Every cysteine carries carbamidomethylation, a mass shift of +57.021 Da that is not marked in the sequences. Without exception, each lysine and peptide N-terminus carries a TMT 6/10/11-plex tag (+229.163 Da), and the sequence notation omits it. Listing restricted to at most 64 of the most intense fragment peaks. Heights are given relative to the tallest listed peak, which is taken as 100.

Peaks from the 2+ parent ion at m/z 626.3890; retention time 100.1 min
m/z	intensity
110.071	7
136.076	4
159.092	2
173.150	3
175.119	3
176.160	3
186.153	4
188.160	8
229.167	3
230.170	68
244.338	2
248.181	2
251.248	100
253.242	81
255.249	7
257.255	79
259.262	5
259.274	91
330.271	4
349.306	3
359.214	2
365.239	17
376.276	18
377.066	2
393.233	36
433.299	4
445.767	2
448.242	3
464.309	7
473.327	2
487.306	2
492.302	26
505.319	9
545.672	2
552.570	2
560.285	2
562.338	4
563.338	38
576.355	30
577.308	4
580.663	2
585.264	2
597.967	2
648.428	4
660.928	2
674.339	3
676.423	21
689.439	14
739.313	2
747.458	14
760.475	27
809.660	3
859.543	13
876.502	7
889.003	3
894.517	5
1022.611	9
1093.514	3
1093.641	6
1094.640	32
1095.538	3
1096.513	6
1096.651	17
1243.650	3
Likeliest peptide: YVAIAEK [98%]
Mods: only the fixed ones
Elemental formula: C53[13C]8H100N10[15N]2O15
Calculated mass: 1250.7640 Da
Explained intensity: 40%
Backbone bonds with an ion: 6 of 6
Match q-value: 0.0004
Order taken from the database: none
Peak assignments:
- whole tag, 230.17
- b3, 563.34
- b1, 393.23
- y3, 576.36
- y5, 760.48
- b2, 492.30
- b4, 676.42
- y1, 376.28
- a1, 365.24
- b5, 747.46
- y4, 689.44
- y6, 859.54
- y2, 505.32
- b6, 876.50
- a2, 464.31
- Imm-Y, 136.08
- a4, 648.43
- y2-18, 487.31

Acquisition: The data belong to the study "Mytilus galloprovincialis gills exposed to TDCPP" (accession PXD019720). Sample origin: Mytilus galloprovincialis. Sample details: run type: fraction series; material: gills; mixed conditions: control, solvent control (acetone) and TDCPP 10 µg/L at 7 and 28 days; extract: high pH reversed-phase peptide fraction; fraction: fraction 5. Protease for the digest: trypsin. MS used: LTQ Orbitrap Elite.